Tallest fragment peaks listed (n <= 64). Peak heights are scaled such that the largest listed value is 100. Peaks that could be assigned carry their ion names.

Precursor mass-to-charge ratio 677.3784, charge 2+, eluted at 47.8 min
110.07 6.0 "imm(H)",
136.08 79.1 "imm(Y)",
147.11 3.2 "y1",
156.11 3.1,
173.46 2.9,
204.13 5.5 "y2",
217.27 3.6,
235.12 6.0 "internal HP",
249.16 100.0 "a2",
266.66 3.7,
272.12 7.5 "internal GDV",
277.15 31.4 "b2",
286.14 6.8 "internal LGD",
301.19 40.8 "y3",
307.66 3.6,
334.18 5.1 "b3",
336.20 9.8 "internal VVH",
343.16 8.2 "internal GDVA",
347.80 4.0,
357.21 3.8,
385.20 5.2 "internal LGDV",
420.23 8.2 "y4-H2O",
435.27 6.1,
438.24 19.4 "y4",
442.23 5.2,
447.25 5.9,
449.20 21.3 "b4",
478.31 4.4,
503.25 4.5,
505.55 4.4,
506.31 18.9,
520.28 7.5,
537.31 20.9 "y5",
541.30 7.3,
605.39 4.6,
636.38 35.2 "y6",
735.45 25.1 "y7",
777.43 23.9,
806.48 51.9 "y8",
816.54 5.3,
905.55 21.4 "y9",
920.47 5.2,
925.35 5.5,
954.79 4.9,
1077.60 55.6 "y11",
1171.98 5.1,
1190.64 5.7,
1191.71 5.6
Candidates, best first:
1. YLGDVAVVVHPGK, probability 99%
Elemental formula: C63H100N16O17 | Monoisotopic mass: 1352.7452 Da | Error: -2.2 ppm | Matched intensity: 79% | Bond coverage: 11 of 12 | Observed mass: 1352.742 Da | Order not shown by the fragments: Y1-L2

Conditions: Organism(s): Homo sapiens. Fragmentation | HCD.